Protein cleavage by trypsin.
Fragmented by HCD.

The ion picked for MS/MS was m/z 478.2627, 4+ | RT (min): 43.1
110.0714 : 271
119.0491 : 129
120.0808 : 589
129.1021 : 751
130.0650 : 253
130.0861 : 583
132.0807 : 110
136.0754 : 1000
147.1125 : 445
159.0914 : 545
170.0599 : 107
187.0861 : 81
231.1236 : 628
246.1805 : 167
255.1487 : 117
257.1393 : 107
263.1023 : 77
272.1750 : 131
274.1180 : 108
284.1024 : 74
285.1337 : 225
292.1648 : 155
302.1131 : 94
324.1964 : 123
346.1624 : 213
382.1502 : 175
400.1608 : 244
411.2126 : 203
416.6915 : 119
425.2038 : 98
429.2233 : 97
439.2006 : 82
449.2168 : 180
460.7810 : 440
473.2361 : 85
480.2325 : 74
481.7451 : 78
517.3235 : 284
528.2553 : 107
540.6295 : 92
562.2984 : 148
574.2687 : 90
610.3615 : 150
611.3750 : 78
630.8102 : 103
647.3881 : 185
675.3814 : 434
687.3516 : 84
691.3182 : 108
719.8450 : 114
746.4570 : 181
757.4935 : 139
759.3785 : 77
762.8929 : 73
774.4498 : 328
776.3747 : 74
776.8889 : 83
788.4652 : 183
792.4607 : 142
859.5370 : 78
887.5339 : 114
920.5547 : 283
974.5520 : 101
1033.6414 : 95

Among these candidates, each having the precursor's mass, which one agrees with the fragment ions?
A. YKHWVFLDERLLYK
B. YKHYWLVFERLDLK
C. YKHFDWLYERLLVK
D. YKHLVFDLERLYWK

Pick C, YKHFDWLYERLLVK. b and y ions that find a matching peak: 3 for A, 3 for B, 15 for C and 3 for D.

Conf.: 0.99
Labelled peaks: 110.0714 H immonium, 120.0808 F immonium, 129.1021 y1-H2O, 130.0861 y1-NH3, 136.0754 Y immonium, 147.1125 y1, 159.0914 W immonium, 246.1805 y2, 257.1393 int(HF-CO), 263.1023 int(FD), 274.1180 int(DW-CO), 285.1337 int(HF), 292.1648 b2, 302.1131 int(DW), 346.1624 b5++, 400.1608 int(HFD), 411.2126 b3-H2O, 429.2233 b3, 439.2006 b6++, 449.2168 int(YER), 460.7810 y7++, 480.2325 b10+++, 517.3235 y8++, 528.2553 int(KHFD), 562.2984 int(LYER), 610.3615 y9++, 691.3182 b5, 719.8450 b10++, 757.4935 y6, 920.5547 y7, 1033.6414 y8